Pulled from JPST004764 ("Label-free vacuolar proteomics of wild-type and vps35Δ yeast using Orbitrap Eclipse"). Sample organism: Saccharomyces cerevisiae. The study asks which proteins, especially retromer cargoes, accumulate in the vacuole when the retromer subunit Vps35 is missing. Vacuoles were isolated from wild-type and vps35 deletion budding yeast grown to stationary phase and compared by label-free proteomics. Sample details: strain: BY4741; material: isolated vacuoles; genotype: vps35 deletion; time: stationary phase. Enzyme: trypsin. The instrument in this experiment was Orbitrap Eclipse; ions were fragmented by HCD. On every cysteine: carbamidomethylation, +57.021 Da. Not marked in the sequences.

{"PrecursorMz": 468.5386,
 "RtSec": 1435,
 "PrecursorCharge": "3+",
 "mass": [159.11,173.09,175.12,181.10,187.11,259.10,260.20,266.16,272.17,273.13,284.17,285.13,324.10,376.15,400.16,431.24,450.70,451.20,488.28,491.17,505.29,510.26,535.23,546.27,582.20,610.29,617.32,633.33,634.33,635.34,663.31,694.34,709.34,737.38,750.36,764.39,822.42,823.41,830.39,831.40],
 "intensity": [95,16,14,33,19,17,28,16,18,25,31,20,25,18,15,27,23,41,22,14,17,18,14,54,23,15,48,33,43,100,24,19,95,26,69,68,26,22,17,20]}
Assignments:
ion	m/z
y(2)	284.17
y(3)	431.24
y(4)	546.27
y(5)	709.34
y(6)	822.42
b(2)	324.10
b(5)	582.20
y(2)-H2O	266.16
int SGN	259.10
int DFH	400.16
First choice: YCSGNIYDFHK
ID confidence: 99%
Other possibilities: none
Theoretical neutral mass: 1402.5976 Da; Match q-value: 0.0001; Protein: Nucleoporin NUP192 (NUP192, P47054); Position in protein: 1231-1241; Species: Saccharomyces cerevisiae; Residues the ladder does not order: Y1-C2, S3-N5, H10-K11